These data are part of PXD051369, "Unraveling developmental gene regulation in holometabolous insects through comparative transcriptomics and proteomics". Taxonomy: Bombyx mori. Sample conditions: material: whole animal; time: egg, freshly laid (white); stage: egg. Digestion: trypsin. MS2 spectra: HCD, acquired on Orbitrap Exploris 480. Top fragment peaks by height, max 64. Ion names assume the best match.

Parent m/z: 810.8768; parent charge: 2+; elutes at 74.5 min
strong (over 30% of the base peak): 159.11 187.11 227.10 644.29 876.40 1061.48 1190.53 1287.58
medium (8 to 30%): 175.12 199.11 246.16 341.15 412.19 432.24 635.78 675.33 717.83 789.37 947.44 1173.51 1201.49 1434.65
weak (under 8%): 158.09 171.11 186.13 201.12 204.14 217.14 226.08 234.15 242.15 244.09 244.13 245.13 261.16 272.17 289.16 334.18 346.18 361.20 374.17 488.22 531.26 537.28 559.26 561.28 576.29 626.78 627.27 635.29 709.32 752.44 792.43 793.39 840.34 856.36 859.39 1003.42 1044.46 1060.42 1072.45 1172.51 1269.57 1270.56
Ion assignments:
y1-17 158.09
a2 159.11
y1 175.12
b2 187.11
int PE-28 199.11
int FP-28 217.14
int EN-18 226.08
int PE 227.10
int EN 244.09
int FP 245.13
y2 246.16
b3 334.18
int PEN 341.15
int FPE 374.17
int PENA 412.19
y3 432.24
int FPEN 488.22
y4 561.28
y11-18^2 635.29
y11-17^2 635.78
y11^2 644.29
y5 675.33
y12-17^2 709.32
y12^2 717.83
y6 789.37
y7 876.40
y8 947.44
y9-17 1044.46
y9 1061.48
y10-18 1172.51
y10-17 1173.51
y10 1190.53
y11-18 1269.57
y11-17 1270.56
y11 1287.58
y12 1434.65
Sequences that fit:
#1 SVFPENASNNEWAR: 99%
Modified residues: none | Formula: C70H101N21O24 | Intensity explained: 87% | Bonds covered: 12 of 13 | From protein: PCI domain-containing protein (101746211, A0A8R2AR52) | Position in protein: 234-247 | Taxon: Bombyx mori | Residues the ladder does not order: S1-V2